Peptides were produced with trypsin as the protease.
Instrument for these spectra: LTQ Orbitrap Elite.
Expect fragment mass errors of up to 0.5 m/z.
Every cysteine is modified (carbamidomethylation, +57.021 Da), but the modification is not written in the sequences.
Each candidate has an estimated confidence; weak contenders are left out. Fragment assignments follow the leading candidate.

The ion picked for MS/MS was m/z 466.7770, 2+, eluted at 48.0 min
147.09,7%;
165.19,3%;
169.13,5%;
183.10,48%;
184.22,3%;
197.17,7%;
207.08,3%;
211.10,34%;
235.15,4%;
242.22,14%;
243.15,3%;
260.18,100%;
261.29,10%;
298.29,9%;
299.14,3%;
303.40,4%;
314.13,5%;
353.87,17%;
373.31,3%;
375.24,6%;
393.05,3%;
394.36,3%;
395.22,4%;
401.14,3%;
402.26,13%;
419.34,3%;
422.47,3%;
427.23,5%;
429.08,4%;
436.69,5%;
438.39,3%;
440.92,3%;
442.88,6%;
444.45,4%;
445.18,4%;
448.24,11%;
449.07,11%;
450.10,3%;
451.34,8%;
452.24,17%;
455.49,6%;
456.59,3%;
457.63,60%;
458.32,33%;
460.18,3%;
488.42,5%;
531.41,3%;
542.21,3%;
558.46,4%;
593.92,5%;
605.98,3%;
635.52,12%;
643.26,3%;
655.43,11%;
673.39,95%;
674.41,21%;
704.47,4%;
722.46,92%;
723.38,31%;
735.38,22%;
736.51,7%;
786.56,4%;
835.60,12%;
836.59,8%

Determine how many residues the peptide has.
8 residues.

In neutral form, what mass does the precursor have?
931.539 Da, calculated as (m/z − 1.00728) × 2.

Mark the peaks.
147.09 y(1)+, 183.10 a(2)+, 211.10 b(2)+, 242.22 y(2)-H2O+, 260.18 y(2)+, 298.29 b(3)+, 375.24 y(3)+, 427.23 b(4)-H2O+, 445.18 b(4)+, 457.63 p-H2O++, 488.42 y(4)+, 558.46 b(5)+, 635.52 y(5)+, 655.43 b(6)-H2O+, 673.39 b(6)+, 674.41 b(6)+ isotope, 704.47 y(6)-H2O+, 722.46 y(6)+, 723.38 y(6)+ isotope, 786.56 b(7)+, 835.60 y(7)+, 836.59 y(7)+ isotope

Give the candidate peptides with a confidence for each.
1. PLSFLDLK (confident)

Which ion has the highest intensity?
The identity of the m/z 260.18 peak is y(2)+: the last 2 residues (LK), charge 1+.

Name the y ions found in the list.
y1, y2, y3, y4, y5, y6 and y7.

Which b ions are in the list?
b2, b3, b4, b5, b6 and b7.

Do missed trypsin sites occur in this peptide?
It has none.